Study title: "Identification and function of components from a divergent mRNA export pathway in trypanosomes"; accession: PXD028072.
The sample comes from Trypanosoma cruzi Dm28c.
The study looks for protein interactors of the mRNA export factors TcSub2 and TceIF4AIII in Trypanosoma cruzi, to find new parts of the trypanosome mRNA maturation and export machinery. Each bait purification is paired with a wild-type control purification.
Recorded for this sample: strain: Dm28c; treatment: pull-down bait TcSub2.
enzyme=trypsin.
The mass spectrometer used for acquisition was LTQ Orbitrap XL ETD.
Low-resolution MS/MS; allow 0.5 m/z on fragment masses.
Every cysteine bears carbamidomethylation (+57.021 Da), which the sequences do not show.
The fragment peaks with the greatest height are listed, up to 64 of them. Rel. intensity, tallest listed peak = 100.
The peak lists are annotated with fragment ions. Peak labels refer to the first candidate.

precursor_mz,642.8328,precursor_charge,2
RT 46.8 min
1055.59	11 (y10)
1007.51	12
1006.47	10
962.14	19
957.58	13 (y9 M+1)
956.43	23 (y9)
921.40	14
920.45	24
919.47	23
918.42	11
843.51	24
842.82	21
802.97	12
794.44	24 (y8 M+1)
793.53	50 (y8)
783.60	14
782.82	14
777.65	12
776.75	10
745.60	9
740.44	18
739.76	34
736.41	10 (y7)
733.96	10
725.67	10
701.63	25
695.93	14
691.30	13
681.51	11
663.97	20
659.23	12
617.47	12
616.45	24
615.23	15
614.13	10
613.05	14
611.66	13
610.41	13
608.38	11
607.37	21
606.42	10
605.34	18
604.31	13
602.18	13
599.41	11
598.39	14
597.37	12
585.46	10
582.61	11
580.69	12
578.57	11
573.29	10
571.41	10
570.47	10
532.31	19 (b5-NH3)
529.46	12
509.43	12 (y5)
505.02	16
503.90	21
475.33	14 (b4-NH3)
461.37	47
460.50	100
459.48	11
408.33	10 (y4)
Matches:
* QTVYGINTGFGK - high
Elemental formula: C58H89N15O18; Precursor mass error: +0.0 ppm; Bonds covered: 6 of 11; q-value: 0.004; Observed mass: 1283.651 Da